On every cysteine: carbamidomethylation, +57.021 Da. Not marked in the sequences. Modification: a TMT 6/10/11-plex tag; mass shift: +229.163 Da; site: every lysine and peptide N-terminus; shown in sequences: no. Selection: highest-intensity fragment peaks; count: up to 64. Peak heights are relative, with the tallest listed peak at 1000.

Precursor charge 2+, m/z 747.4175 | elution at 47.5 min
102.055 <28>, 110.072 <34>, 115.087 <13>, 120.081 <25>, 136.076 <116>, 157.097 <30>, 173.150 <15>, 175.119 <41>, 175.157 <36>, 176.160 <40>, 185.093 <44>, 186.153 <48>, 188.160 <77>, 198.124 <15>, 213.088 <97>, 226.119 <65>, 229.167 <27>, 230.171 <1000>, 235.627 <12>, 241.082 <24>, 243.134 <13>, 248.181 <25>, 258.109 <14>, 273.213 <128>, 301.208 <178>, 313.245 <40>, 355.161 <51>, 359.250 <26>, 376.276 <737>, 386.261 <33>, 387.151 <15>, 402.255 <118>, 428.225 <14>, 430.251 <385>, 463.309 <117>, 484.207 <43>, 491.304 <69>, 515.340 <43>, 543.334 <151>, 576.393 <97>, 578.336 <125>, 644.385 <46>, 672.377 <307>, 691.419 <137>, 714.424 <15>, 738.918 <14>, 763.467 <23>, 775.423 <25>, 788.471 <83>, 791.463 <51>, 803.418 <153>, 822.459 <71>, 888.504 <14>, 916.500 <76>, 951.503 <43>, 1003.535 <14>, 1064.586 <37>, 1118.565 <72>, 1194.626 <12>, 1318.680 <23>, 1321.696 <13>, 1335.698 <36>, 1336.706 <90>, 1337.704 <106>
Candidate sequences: {"AELEMLSDK": "99%"}
Modifications: only the fixed ones
Bonds covered: 8 of 8
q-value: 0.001
Protein match: Utrophin (Utrn, E9Q6R7)
Protein positions: 2142-2150
Protein's organism: Mus musculus
Observed mass: 1492.820 Da
Order taken from the database: none
Peak assignments: 102.06 -> imm E, 230.17 -> whole tag, 243.13 -> int EL, 273.21 -> a1, 301.21 -> b1, 359.25 -> y1-NH3, 376.28 -> y1, 402.26 -> a2, 430.25 -> b2, 491.30 -> y2, 515.34 -> a3, 543.33 -> b3, 578.34 -> y3, 644.39 -> a4, 672.38 -> b4, 691.42 -> y4, 775.42 -> a5, 803.42 -> b5, 822.46 -> y5, 888.50 -> a6, 916.50 -> b6, 951.50 -> y6, 1003.54 -> b7, 1064.59 -> y7, 1118.57 -> b8

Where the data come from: The biological material was derived from Mus musculus. Conditions of this sample: strain: C57BL/6 background; material: tibialis anterior muscle; health: mixed: healthy and Duchenne muscular dystrophy models; multiplexed genotypes: wild type, mdx, mdx52 (3 mice each); fraction: IEF fraction 26. Protease: trypsin. Instrument = Q Exactive; fragmentation = HCD.